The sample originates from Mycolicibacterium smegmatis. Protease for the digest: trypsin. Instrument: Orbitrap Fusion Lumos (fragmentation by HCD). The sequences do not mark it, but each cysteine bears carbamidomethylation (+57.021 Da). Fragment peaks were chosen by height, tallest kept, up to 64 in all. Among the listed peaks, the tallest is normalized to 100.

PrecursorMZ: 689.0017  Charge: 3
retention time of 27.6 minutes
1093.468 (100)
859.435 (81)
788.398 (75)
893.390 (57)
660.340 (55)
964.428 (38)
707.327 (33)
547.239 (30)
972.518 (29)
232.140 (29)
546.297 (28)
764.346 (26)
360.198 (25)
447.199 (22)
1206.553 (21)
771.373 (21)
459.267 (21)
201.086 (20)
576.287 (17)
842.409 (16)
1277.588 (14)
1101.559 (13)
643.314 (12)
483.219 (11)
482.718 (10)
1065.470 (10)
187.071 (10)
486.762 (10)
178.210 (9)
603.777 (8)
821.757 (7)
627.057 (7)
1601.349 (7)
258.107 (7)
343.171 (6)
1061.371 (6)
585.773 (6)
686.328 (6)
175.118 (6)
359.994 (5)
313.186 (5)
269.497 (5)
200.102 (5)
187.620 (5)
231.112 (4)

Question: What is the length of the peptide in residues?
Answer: A total of 19 residues.

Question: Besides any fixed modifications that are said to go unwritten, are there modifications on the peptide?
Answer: No modification to report.

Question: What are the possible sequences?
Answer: RYANAMGEAELAQNSVQGR (confident, 99%)

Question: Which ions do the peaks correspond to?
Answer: 1093.468 -> b10 | 859.435 -> y8 | 788.398 -> y7 | 893.390 -> b8 | 660.340 -> y6 | 964.428 -> b9 | 707.327 -> b6 | 547.239 -> b10(2+) | 972.518 -> y9 | 232.140 -> y2 | 546.297 -> y5 | 764.346 -> b7 | 360.198 -> y3 | 447.199 -> b8(2+) | 1206.553 -> b11 | 771.373 -> y7-NH3 | 459.267 -> y4 | 201.086 -> int EA | 576.287 -> b5 | 842.409 -> y8-NH3 | 1277.588 -> b12 | 1101.559 -> y10 | 643.314 -> y6-NH3 | 483.219 -> b9(2+)+i | 482.718 -> b9(2+) | 1065.470 -> a10 | 187.071 -> int GE | 486.762 -> y9(2+) | 603.777 -> b11(2+) | 258.107 -> int GEA | 343.171 -> y3-NH3 | 175.118 -> y1 | 313.186 -> int LAQ | 200.102 -> int AQ